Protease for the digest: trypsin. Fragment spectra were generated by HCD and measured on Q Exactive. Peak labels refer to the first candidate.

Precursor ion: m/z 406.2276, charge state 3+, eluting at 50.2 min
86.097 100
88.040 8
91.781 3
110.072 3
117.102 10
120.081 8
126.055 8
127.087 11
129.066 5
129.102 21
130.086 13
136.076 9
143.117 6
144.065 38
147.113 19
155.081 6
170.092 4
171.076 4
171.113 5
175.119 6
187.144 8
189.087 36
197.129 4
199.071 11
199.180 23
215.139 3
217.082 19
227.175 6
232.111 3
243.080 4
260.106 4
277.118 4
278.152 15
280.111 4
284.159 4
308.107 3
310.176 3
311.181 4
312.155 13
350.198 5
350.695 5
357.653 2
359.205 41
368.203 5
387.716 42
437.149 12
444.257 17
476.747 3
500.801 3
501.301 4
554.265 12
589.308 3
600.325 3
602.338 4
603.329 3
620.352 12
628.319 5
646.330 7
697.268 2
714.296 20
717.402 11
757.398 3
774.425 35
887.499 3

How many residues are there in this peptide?
Residue count: 11.

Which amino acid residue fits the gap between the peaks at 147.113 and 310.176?
The observed gap, 163.063, agrees with the residue mass of tyrosine (Y), 163.063.

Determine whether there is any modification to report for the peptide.
No.

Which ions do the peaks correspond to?
y(1) +K at 147.113, y(2) +Y at 310.176, y(5) +GRP at 620.352, y(6) +P at 717.402, y(6)(2+) at 359.205, y(7) +G at 774.425, y(7)(2+) at 387.716, y(8)(2+) +L at 444.257, y(9)(2+) +L at 500.801, b(2) +DT at 217.082, y(1)-18 at 129.102, y(1)-17 at 130.086, y(5)-17 at 603.329, y(6)-17(2+) at 350.695, y(7)-17 at 757.398, b(2)-18 at 199.071, b(3)-18 at 312.155, a(1) at 88.040, a(2) at 189.087, internal GP-28 at 127.087, internal LG-28 at 143.117, internal GP at 155.081, internal LG at 171.113, internal TL-28 at 187.144, internal TL-18 at 197.129, internal LL-28 at 199.180, internal TL at 215.139, internal LL at 227.175, internal PGR at 311.181, internal GPGR at 368.203, Imm-L/I at 86.097, Imm-Y at 136.076

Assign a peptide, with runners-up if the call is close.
{"DTLLGPGRPYK": "near certain, 99%"}

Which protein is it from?
L-dopachrome tautomerase (Dct, P29812), residues 195 to 205.